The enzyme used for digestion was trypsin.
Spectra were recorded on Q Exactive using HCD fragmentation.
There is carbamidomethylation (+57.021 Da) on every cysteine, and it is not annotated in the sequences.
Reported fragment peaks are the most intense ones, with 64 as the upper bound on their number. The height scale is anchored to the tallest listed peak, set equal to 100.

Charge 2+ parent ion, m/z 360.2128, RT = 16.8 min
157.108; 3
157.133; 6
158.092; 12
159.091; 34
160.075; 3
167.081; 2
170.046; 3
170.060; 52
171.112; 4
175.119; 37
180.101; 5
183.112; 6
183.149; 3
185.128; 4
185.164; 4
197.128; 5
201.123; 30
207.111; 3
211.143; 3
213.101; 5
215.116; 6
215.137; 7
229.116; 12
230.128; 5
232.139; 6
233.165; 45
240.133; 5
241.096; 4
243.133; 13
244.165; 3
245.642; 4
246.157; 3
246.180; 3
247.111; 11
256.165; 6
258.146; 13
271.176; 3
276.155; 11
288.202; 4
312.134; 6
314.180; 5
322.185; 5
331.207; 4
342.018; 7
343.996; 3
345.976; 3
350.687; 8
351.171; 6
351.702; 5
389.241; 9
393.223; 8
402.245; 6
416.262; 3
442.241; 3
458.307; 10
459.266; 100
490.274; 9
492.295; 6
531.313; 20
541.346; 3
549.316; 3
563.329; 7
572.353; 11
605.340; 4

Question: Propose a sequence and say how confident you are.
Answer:
1. FIGAVGR, 99%

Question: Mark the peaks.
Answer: y1-H2O 157.11; y1-NH3 158.09; y1 175.12; y2-NH3 215.12; y2 232.14; a2 233.17; y3-NH3 314.18; y3 331.21; precursor-NH3++ 351.70; y4 402.25; y5-NH3 442.24; y5 459.27; y6 572.35

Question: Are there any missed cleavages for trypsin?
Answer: Missed sites: 0.